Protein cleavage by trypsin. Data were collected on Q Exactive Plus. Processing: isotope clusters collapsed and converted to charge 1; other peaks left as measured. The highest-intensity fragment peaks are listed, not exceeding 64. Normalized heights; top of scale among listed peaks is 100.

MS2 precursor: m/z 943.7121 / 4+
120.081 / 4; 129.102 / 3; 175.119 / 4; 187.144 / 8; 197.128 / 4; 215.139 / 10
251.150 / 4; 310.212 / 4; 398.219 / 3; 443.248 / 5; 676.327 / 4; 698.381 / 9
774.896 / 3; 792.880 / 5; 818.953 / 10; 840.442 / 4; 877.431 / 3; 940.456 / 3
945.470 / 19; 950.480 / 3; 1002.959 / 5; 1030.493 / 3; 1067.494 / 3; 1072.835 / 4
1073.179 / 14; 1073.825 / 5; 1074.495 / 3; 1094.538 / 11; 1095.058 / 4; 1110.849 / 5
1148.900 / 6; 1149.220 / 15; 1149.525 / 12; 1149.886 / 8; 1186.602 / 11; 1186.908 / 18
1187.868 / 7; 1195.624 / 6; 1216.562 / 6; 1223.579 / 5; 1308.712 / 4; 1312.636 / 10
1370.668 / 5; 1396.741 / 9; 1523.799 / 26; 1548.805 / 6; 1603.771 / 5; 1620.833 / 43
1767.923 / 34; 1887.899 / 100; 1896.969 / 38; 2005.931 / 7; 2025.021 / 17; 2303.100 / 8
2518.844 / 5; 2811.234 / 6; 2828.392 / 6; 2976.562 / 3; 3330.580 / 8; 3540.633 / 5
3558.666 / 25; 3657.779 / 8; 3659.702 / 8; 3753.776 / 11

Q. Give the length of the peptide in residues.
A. Residues: 32.

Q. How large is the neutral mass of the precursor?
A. 3770.819 Da; that is (m/z − 1.00728) times 4.

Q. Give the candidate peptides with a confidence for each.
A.
  LTLDINERQEQEDYQEMLQSLAQRPAPANTNR | 99%

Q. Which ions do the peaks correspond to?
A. [(175.12, "y1"), (1195.62, "y11"), (1308.71, "y12"), (698.38, "y13++"), (1523.80, "y14"), (818.95, "y15++"), (1767.92, "y16"), (1896.97, "y17"), (2025.02, "y18"), (1094.54, "y19++"), (2303.10, "y20"), (1072.84, "y27+++"), (215.14, "b2"), (443.25, "b4"), (792.88, "b13++"), (1002.96, "b16++"), (3540.63, "y30-NH3"), (197.13, "b2-H2O"), (310.21, "b3-H2O"), (187.14, "a2"), (1073.18, "y27+++ isotope")]

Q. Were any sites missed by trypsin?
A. 1, after R8.

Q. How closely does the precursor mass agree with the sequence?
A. We calculate m/z 943.7143, so the error is -2.4 ppm.

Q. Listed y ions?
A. y1, y11, y12, y13, y14, y15, y16, y17, y18, y19, y20 and y27.

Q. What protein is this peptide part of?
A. Regulator of nonsense transcripts 2 (UPF2, Q9HAU5), residues 1215 to 1246.